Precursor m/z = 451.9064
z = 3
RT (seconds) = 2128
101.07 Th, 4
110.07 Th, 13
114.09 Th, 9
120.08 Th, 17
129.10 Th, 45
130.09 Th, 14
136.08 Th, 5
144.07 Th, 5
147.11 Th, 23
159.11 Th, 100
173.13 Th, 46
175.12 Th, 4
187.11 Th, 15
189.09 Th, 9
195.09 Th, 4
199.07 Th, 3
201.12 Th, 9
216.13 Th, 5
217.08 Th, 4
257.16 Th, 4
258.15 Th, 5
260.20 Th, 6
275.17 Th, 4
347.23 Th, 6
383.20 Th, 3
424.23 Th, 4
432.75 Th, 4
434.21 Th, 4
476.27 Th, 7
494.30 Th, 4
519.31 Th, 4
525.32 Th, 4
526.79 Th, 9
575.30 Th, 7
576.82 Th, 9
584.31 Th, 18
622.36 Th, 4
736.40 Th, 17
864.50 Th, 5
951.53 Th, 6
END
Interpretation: SVDTSKNQFSLK
Certainty: 0.99
Precursor error: +2.8 ppm; Backbone bonds with an ion: 10 of 11; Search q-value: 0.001; Precursor neutral mass: 1352.697 Da; Peptide ends: one end was not made by the enzyme; Residues whose order the peaks leave open: S1-V2
Assigned peaks: 147.11 -> y(1); 260.20 -> y(2); 347.23 -> y(3); 494.30 -> y(4); 622.36 -> y(5); 736.40 -> y(6); 864.50 -> y(7); 432.75 -> y(7)(2+); 951.53 -> y(8); 476.27 -> y(8)(2+); 526.79 -> y(9)(2+); 584.31 -> y(10)(2+); 187.11 -> b(2); 129.10 -> y(1)-H2O; 130.09 -> y(1)-NH3; 424.23 -> y(7)-NH3(2+); 575.30 -> y(10)-H2O(2+); 159.11 -> a(2); 173.13 -> internal-SL-CO; 189.09 -> internal-TS; 199.07 -> internal-DT-H2O; 201.12 -> internal-SL; 216.13 -> internal-SK; 217.08 -> internal-DT; 101.07 -> imm(Q); 120.08 -> imm(F)

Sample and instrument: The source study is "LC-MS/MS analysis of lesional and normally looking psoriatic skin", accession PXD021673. The sample comes from Homo sapiens. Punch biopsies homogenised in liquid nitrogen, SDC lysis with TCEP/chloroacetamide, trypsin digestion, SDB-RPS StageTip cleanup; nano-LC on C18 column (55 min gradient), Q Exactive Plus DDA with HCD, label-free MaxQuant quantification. The digestion used trypsin. Fragmentation was carried out by HCD.